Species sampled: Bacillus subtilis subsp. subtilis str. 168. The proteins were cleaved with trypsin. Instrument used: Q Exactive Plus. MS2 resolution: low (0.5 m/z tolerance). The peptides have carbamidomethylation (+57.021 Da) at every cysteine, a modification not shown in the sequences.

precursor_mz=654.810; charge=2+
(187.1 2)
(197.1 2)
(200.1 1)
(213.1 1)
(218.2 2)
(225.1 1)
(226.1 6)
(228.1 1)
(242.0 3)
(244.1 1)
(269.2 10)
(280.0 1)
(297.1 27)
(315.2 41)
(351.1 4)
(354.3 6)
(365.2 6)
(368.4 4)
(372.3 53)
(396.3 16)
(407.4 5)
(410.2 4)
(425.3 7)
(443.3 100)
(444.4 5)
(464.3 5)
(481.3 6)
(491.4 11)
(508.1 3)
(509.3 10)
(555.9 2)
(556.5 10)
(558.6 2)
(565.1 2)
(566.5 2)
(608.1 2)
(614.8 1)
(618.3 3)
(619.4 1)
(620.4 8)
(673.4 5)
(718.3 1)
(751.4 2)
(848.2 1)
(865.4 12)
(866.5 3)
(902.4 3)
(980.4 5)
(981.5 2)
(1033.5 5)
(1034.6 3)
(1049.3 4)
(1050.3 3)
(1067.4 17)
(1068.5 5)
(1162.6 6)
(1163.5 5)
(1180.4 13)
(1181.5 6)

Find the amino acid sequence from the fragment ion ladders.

For the precursor at m/z 654.810 in charge state 2+, the neutral mass is 1307.605 Da.

y ladder (C-terminus first), start = water + proton (19.018):
y 407.4: +388.4 = a gap (residues unknown)
y 751.4: +344.0 = a gap (residues unknown)
y 865.4: +114.0 = N
y 980.4: +115.0 = D
y 1067.4: +87.0 = S
y 1180.4: +113.0 = L/I
From the last y ion to the intact peptide (MH+): 128.2 = K/Q

b-ion ladder, read starting at the N-terminus, from a single proton (1.007):
b2 242.0: +241.0 = tentatively K/Q + L/I, order unknown
b 673.4: +431.4 = a gap (residues unknown)
b 902.4: +229.0 = tentatively D + N, or K/Q + T, order unknown
b 1033.5: +131.1 = M
Difference between MH+ less water and the last b ion: 257.1 = tentatively A + W, or C(+57.02) + P, or E + K/Q, or R + T, order unknown

Between the cleavages of b 673.4 and y 751.4, by the precursor mass: 115.2 = D

These steps get as far as (K/Q)LSDND[229.0]M[257.1], leaving the gaps open. L = Leu or Ile.

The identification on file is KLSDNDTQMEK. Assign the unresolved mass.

229.0 = TQ (calculated 229.106)
257.1 = EK (calculated 257.138)
Peptide mass: 1307.603 Da (calculated).

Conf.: 0.99
Fragment matches: 242.0 is b2; 407.4 is y3; 618.3 is y5-H2O; 673.4 is b6; 751.4 is y6; 865.4 is y7; 866.5 is y7 13C; 902.4 is b8; 980.4 is y8; 981.5 is y8 13C; 1033.5 is b9; 1034.6 is b9 13C; 1067.4 is y9; 1068.5 is y9 13C; 1180.4 is y10; 1181.5 is y10 13C